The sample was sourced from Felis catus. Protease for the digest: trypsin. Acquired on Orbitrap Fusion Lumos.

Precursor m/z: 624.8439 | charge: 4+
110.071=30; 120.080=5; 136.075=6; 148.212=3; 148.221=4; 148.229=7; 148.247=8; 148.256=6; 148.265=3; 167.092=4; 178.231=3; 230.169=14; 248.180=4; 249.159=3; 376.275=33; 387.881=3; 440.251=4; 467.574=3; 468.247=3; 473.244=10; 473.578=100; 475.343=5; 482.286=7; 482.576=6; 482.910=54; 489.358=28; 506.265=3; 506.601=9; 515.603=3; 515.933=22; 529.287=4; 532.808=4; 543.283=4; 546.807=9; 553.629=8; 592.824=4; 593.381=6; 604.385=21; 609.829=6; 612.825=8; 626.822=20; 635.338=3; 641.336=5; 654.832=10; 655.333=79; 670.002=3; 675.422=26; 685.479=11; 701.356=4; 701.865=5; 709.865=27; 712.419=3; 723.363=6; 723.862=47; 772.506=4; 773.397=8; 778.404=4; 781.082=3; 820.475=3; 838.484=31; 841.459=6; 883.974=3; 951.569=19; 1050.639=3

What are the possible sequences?
- [TMT6plex]-DK[TMT6plex]FNEC[Carbamidomethyl]GHVLYADIK[TMT6plex], probability 99%

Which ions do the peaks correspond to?
  376.275 y1
  489.358 y2
  604.385 y3
  675.422 y4
  838.484 y5
  951.569 y6
  1050.639 y7
  482.286 b4++
  546.807 b5++
  626.822 b6++
  655.333 b7++
  723.862 b8++
  482.910 b8+++
  773.397 b9++
  515.933 b9+++
  553.629 b10+++
  670.002 b13+++
  820.475 y5-H2O
  110.071 imm(H)
  120.080 imm(F)
  136.075 imm(Y)
  230.169 tag ion

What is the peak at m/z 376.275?
At m/z 376.275 the ion is y1, which denotes the last residue (K), charge 1+.

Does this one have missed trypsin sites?
1, after K2.